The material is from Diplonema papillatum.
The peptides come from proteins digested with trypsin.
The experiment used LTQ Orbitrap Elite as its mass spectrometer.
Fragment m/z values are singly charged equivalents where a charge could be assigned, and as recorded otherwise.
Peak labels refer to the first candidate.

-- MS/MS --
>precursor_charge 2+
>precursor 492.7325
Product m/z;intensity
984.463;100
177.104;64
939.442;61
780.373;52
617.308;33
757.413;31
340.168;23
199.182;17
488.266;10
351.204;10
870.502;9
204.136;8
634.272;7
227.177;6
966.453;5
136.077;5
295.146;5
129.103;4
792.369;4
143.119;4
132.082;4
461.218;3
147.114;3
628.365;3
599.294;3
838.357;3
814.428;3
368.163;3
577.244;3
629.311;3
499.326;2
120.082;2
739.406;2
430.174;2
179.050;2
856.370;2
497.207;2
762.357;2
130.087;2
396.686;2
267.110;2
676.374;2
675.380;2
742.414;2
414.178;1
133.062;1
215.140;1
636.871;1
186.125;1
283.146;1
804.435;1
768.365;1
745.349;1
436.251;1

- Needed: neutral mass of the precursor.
  983.450 Da, where the mass equals 2 times (m/z − 1.00728).

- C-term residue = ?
  K (lysine).

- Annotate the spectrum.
  imm F (120.082); y1-H2O+ (129.103); y1-NH3+ (130.087); imm Y (136.077); y1+ (147.114); a1+ (177.104); y2-H2O+ (186.125); y2+ (204.136); int EH (267.110); a2+ (340.168); y3+ (351.204); b2+ (368.163); int EHF (414.178); int YEH (430.174); y4+ (488.266); b3+ (497.207); int YEHF (577.244); y5-H2O+ (599.294); y5+ (617.308); b4+ (634.272); y6-H2O+ (762.357); y6+ (780.373); b6+ (838.357); prec+ (984.463)

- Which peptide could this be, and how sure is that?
  [Carbamidomethyl]-FYEHFGK
Certainty: highly likely